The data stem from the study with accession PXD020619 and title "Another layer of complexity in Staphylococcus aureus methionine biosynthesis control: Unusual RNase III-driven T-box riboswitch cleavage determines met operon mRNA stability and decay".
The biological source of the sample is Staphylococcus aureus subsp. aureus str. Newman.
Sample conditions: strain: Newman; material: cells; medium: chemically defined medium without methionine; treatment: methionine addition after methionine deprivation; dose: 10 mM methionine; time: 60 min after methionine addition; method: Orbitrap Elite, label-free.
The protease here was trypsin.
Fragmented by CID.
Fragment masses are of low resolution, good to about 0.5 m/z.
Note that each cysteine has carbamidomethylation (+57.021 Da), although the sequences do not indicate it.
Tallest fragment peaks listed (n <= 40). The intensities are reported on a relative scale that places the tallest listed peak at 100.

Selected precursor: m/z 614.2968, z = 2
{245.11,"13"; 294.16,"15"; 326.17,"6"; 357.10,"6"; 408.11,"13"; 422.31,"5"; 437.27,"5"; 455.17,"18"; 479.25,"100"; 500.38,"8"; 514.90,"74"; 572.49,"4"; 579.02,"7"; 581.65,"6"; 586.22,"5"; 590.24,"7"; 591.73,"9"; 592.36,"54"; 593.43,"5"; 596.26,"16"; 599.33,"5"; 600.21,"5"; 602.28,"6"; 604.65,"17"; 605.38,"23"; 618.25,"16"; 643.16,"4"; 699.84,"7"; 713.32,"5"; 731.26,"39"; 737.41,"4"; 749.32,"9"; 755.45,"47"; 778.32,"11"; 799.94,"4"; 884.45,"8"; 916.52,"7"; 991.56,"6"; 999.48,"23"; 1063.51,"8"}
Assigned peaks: y2 +FK 294.16, y3 +Q 422.31, y4 +G 479.25, y5 +I 592.36, y6 +Y 755.45, y7 +E 884.45, y8 +D 999.48, y8²⁺ 500.38, b6 749.32, y6-H2O 737.41, b3-H2O 326.17, b4-H2O 455.17, b5-H2O 618.25, b6-H2O 731.26, b8-H2O 916.52, b9-H2O 1063.51, a7 778.32, precursor-H2O²⁺ 605.38, y5 iso1 593.43
Putative peptide: EVDEYIGQFK
Estimated confidence: very strong
PTMs: none
Calculated monoisotopic mass: 1226.5819 Da
Precursor error: -2.3 ppm
Matched intensity: 64%
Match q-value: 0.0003
Protein match: MazG nucleotide pyrophosphohydrolase (NWMN_1370, A0A0H3KGI2)
Position in protein: 25-34